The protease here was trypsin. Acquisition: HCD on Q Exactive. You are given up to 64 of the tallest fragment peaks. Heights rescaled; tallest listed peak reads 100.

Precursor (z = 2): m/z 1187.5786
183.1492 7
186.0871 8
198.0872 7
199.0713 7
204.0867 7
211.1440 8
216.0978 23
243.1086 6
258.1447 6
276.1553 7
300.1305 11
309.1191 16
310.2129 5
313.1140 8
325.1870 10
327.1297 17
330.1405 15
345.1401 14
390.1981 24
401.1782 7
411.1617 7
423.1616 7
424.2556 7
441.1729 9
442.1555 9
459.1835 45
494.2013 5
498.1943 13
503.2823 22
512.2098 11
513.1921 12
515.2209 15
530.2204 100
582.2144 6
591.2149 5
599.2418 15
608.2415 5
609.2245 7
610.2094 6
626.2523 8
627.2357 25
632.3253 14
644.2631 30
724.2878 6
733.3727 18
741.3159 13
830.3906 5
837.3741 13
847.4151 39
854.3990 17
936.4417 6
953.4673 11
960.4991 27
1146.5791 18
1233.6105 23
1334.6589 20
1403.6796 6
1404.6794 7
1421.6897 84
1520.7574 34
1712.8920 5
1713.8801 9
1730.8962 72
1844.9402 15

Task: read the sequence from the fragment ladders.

The uncharged mass of the precursor at m/z 1187.5786 (2+) is 2373.143 Da.

y ions in order from the C-terminus, measured from water plus a proton (19.018):
y2 276.1553: +257.1375 = a mass that would fit E + K, or R + T
y3 390.1981: +114.0428 = N
y4 503.2823: +113.0842 = L/I
y5 632.3253: +129.0430 = E
y6 733.3727: +101.0474 = T
y7 847.4151: +114.0424 = N
y8 960.4991: +113.0840 = L/I
y9 1146.5791: +186.0800 = W
y10 1233.6105: +87.0314 = S
y11 1334.6589: +101.0484 = T
y12 1421.6897: +87.0308 = S
y13 1520.7574: +99.0677 = V
y15 1730.8962: +210.1388 = a mass that would fit L/I + P
y16 1844.9402: +114.0440 = N
Remainder from the last y ion to MH+: 529.21 = unidentified residues

The b ladder begins at 1.007 (a proton) and is read from the N-terminus:
b? 345.1401: +344.1328 = unidentified residues
b? 459.1835: +114.0434 = N
b? 530.2204: +71.0369 = A
b? 644.2631: +114.0427 = N
b? 741.3159: +97.0528 = P
b? 854.3990: +113.0831 = L/I
b? 953.4673: +99.0683 = V

Reading, N- to C-terminus: <gap 344.1328>NANPLVSTSWLNTELN<gap 257.1375> (unresolved stretches are given as masses). I and L are not distinguished.

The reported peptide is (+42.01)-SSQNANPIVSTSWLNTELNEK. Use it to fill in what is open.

- (+42.01)-SSQ: calculated 344.133, observed 344.1328
- EK: calculated 257.138, observed 257.1375
The peptide's calculated mass is 2373.145 Da.

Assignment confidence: high
Fragment annotation:
  183.15 internal PI-CO
  186.09 internal NA
  198.09 internal SQ-H2O
  199.07 b2-H2O
  211.14 internal PI
  216.10 internal SQ
  243.11 internal QN
  258.14 y2-H2O
  276.16 y2
  300.13 internal NAN
  310.21 internal PIV
  325.19 internal NPI
  327.13 b3-H2O
  330.14 internal SQN
  345.14 b3
  390.20 y3
  401.18 internal SQNA
  424.26 internal NPIV
  441.17 b4-H2O
  442.16 b4-NH3
  459.18 b4
  503.28 y4
  512.21 b5-H2O
  513.19 b5-NH3
  530.22 b5
  626.25 b6-H2O
  627.24 b6-NH3
  632.33 y5
  644.26 b6
  724.29 b7-NH3
  733.37 y6
  741.32 b7
  830.39 y7-NH3
  837.37 b8-NH3
  847.42 y7
  854.40 b8
  936.44 b9-NH3
  953.47 b9
  960.50 y8
  1146.58 y9
  1233.61 y10
  1334.66 y11
  1403.68 y12-H2O
  1404.68 y12-H2O 13C
  1421.69 y12
  1520.76 y13
  1712.89 y15-H2O
  1713.88 y15-NH3
  1730.90 y15
  1844.94 y16